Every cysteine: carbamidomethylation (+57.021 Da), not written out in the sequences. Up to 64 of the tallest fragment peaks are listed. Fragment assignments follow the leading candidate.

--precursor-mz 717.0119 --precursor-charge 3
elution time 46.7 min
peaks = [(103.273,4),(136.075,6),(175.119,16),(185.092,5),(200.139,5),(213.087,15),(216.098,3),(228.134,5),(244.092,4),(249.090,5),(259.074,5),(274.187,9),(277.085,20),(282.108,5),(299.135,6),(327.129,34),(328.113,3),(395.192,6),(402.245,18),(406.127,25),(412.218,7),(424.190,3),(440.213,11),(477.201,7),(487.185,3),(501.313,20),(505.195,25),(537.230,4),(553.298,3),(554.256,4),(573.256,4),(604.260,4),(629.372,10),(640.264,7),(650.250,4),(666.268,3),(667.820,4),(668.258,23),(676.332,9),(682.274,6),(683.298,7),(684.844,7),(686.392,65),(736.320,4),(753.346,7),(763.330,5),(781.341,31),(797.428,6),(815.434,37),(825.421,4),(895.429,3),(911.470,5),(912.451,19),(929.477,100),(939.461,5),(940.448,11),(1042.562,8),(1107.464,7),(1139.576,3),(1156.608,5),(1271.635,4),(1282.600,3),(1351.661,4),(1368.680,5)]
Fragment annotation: {"175.119": "y1", "274.187": "y2", "402.245": "y3", "501.313": "y4", "629.372": "y5", "686.392": "y6", "815.434": "y7", "929.477": "y8", "1042.562": "y9", "1156.608": "y10", "1271.635": "y11", "1368.680": "y12", "684.844": "y12^2", "277.085": "b2", "406.127": "b3", "505.195": "b4", "668.258": "b5", "781.341": "b6", "1107.464": "b9", "797.428": "y7-H2O", "911.470": "y8-H2O", "912.451": "y8-NH3", "1139.576": "y10-NH3", "1351.661": "y12-NH3", "676.332": "y12-NH3^2", "213.087": "b2-CH4SO", "259.074": "b2-H2O", "487.185": "b4-H2O", "604.260": "b5-CH4SO", "650.250": "b5-H2O", "763.330": "b6-H2O", "249.090": "a2", "477.201": "a4", "640.264": "a5", "753.346": "a6", "200.139": "internal NI-CO", "216.098": "internal NE-CO", "228.134": "internal NI", "244.092": "internal NE", "327.129": "internal PDN", "440.213": "internal LPDN", "554.256": "internal PDNIN", "683.298": "internal PDNINE", "136.075": "imm Y"}
Leading candidate: M[+15.9949]EEVYLPDNINEGQVQVR
Confidence in the match: 99%
Other candidates: none found
Mods: oxidation on M1 | Mass error: -0.9 ppm | Backbone bonds with an ion: 16 of 17 | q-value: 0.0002 | Observed mass: 2148.014 Da

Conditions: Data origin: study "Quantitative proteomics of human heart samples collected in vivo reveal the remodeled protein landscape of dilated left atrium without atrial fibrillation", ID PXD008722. Sample organism: Homo sapiens. Digestion was done with trypsin. The instrument was Q Exactive, and the fragmentation method was HCD.